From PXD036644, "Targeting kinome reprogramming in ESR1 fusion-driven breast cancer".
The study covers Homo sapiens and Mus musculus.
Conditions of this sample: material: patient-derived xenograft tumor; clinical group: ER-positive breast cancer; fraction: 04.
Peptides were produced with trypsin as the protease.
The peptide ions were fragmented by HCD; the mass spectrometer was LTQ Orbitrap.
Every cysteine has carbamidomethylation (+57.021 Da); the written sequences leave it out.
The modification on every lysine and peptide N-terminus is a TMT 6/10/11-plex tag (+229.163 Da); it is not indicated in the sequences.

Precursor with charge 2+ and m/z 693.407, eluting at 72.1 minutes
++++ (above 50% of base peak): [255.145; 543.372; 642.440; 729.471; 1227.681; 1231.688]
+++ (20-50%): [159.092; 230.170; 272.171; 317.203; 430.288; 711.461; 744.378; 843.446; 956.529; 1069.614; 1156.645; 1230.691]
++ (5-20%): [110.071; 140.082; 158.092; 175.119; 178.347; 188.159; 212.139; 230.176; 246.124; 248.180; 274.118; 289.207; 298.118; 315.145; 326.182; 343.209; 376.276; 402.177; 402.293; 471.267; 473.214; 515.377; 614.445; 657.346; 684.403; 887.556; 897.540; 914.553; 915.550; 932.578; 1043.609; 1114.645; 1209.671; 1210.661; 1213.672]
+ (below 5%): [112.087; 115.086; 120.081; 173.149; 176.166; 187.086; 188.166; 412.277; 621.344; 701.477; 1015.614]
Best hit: SLLVSWQAPR [very strong, 99%]
Modifications: only the fixed ones
Elemental formula: C61[13C]4H105N16[15N]O16
Monoisotopic mass: 1384.8030 Da
From protein: Fibronectin (Fn1, P11276)
Species: Mus musculus
Precursor neutral mass: 1384.799 Da
Peptide ends: one end was not made by the enzyme
Stretches of unproven order: none
Annotation: 112.087: immonium R-NH3; 158.092: y1-NH3; 159.092: immonium W; 175.119: y1; 230.170: cleaved tag; 246.124: int SW-CO; 255.145: y2-NH3; 272.171: y2; 274.118: int SW; 289.207: a1; 315.145: int WQ; 317.203: b1; 326.182: y3-NH3; 343.209: y3; 402.177: int SWQ; 402.293: a2; 412.277: b2-H2O; 430.288: b2; 471.267: y4; 473.214: int SWQA; 515.377: a3; 543.372: b3; 614.445: a4; 642.440: b4; 657.346: y5; 684.403: precursor-H2O^2; 701.477: a5; 711.461: b5-H2O; 729.471: b5; 744.378: y6; 843.446: y7; 887.556: a6; 897.540: b6-H2O; 915.550: b6; 956.529: y8; 1015.614: a7; 1043.609: b7; 1069.614: y9; 1114.645: b8